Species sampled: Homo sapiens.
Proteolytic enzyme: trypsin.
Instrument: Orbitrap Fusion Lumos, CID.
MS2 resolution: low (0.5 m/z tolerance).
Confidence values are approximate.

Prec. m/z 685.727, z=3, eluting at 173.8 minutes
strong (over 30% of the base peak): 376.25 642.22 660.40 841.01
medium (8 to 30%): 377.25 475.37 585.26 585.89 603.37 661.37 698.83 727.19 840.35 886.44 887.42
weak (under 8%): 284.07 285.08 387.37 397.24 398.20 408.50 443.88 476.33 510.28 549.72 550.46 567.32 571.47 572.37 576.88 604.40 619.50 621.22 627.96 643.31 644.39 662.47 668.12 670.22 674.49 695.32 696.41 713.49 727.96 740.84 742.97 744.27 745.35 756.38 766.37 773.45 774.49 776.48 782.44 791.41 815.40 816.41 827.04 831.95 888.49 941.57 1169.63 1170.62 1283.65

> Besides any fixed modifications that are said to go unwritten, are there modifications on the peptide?
Yes, this peptide carries a TMT 6/10/11-plex tag on the N-terminus and a TMT 6/10/11-plex tag on K16.

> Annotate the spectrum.
376.25	y1 +K(tmt)
475.37	y2 +V
603.37	y3 +Q
660.40	y4 +G
773.45	y5 +L
387.37	y5^2
815.40	b6
886.44	b7 +A
642.22	b11^2
698.83	b12^2 +L
727.19	b13^2 +G
791.41	b14^2 +Q
840.35	b15^2 +V
585.26	b10^2 or y9^2
377.25	y1 iso1
476.33	y2 iso1
604.40	y3 iso1
661.37	y4 iso1
774.49	y5 iso1

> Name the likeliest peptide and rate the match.
(tmt)-AAEGWAAPDALLGQVK(tmt) 0.99

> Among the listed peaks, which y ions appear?
y1, y2, y3, y4 and y5.